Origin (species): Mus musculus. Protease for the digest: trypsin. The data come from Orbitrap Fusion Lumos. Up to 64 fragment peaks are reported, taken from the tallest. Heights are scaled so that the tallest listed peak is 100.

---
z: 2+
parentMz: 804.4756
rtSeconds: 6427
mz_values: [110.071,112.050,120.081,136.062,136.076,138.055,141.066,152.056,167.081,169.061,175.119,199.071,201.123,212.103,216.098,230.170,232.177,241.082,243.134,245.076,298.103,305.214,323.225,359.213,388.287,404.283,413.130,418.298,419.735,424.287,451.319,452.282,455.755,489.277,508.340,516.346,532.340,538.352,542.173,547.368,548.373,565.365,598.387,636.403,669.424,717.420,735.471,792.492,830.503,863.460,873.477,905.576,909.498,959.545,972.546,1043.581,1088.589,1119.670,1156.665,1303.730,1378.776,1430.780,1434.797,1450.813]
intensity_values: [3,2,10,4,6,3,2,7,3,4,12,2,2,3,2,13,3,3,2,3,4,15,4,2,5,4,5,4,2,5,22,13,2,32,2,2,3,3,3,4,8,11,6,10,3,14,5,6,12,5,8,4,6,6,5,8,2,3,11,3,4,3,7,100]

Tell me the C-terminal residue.
R (arginine).

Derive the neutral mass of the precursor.
1606.937 Da, which is the difference m/z − 1.00728 multiplied by 2.

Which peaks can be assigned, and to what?
489.277	y4
305.214	tag ion
452.282	b1
175.119	y1
565.365	b2
1156.665	y11
120.081	imm(F)
636.403	b3
873.477	y8
1043.581	y10
792.492	b5
735.471	b4
972.546	y9
424.287	a1
905.576	b6
1119.670	b8

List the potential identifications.
[+304.2071]-FLAVGLVDNTVR
Probability: 0.99

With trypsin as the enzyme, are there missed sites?
No missed sites.

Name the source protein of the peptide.
Splicing factor 3B subunit 3 (Sf3b3, Q921M3), residues 604 to 615.